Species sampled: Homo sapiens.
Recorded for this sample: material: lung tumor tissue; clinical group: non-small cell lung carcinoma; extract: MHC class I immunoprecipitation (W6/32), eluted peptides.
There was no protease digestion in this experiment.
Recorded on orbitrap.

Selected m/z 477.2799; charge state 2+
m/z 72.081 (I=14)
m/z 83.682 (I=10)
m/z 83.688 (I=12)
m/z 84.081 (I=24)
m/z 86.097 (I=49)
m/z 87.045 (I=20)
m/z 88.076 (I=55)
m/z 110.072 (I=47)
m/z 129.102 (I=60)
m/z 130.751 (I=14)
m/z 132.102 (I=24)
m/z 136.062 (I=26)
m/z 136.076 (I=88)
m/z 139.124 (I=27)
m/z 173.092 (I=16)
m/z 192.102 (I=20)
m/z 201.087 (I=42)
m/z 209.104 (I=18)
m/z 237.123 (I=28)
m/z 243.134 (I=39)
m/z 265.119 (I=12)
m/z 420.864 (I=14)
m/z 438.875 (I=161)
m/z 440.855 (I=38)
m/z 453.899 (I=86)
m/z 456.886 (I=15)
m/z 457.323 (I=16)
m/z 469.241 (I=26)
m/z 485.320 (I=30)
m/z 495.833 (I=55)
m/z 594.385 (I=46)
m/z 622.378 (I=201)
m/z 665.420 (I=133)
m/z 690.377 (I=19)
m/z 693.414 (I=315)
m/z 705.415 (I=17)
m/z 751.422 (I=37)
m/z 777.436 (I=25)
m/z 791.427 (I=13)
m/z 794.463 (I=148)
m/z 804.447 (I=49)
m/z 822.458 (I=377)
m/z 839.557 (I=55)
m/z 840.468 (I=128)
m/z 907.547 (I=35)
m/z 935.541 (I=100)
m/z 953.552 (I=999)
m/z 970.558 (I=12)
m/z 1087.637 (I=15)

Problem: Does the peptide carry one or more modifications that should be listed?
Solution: No, there is none to report.

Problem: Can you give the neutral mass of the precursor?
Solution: That works out to 952.545 Da: (m/z − 1.00728) × 2.

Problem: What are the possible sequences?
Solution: RTKVHAEL
Confidence: firm, 98%

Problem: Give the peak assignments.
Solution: {"immonium V": 72.081, "immonium K-NH3": 84.081, "immonium L/I": 86.097, "immonium H": 110.072, "y1": 132.102, "y2-H2O": 243.134, "a4": 457.323, "y4": 469.241, "b4": 485.320, "a5": 594.385, "b5": 622.378, "a6": 665.420, "b6": 693.414, "a7": 794.463, "b7-H2O": 804.447, "b7": 822.458, "parent": 953.552}

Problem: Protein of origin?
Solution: T-complex protein 1 subunit zeta (CCT6A, P40227), residues 157 to 164.

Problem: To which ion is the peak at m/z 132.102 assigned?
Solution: Ion: y1. m/z: 132.102. Corresponds to the last residue (L), charge 1+.

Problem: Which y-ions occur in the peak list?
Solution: y1 and y4.